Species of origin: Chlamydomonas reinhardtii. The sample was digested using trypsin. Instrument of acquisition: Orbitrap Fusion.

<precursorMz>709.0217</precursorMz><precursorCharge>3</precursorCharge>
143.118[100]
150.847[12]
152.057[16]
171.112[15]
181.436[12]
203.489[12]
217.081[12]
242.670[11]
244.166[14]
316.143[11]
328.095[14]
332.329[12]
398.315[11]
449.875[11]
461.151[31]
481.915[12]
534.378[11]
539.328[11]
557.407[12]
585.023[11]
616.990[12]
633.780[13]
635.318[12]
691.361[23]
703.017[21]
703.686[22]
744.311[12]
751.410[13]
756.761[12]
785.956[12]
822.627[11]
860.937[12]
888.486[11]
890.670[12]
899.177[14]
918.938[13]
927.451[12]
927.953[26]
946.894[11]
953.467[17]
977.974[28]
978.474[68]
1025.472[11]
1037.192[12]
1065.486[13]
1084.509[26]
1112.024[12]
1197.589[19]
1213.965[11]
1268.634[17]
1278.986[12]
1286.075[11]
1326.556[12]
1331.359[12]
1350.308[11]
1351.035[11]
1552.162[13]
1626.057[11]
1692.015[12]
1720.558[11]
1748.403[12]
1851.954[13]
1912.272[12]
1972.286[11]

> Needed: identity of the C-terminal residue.
That is lysine (K).

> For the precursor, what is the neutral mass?
2124.043 Da, from (m/z − 1.00728) × 3.

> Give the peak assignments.
244.166 [y2 +PK]; 751.410 [y6]; 953.467 [y8 +SD]; 1084.509 [y9 +M]; 1197.589 [y10 +L]; 1268.634 [y11 +A]; 691.361 [y12 2+ +L]; 927.451 [y16 2+]; 977.974 [y17 2+ +T]; 171.112 [b2 +GI]; 860.937 [y15-H2O 2+]; 918.938 [y16-NH3 2+]; 143.118 [a2]; 703.017 [precursor-H2O 3+]; 461.151 [int. TDED]; 927.953 [y16 2+ 13C]

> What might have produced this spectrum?
GITDEDILALMSDELHQPK (99%)